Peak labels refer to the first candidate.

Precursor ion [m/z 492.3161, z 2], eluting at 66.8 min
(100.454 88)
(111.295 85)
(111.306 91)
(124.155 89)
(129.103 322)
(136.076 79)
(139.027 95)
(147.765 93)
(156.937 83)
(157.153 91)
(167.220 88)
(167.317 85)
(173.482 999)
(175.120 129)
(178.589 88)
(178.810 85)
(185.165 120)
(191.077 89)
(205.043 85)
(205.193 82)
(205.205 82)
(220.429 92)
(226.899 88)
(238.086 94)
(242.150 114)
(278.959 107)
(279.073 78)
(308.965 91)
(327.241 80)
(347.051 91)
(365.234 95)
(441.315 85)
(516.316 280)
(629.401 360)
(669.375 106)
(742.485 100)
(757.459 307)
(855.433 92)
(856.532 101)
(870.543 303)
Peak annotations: 175.120 [y1]; 516.316 [y4]; 629.401 [y5]; 742.485 [y6]; 870.543 [y8]; 242.150 [b3]
Call: IGALIVIER
Probability: 0.99
PTMs: none
Formula: C45H82N12O12
Share of listed intensity explained: 23%
Source protein: Diadenylate cyclase (dacA, Q72CK3)
Protein positions: 122-130
Neutral mass: 982.618 Da
Order not shown by the fragments: G2-A3, V6-E8

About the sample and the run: Species: Nitratidesulfovibrio vulgaris str. Hildenborough. The study examines how the sulfonamide antibiotic sulfamethoxazole (SMX) affects the physiology and proteome of the sulfate-reducing bacterium Nitratidesulfovibrio vulgaris Hildenborough, which transforms SMX anaerobically. Triplicate cultures grown on hydrogen plus acetate with sulfate, with or without 100 µM SMX, and SMX cultures grown with lactate and sulfate were harvested in stationary phase for label-free shotgun proteomics. Protease used: trypsin. Fragmentation by HCD; spectra measured on Orbitrap Fusion.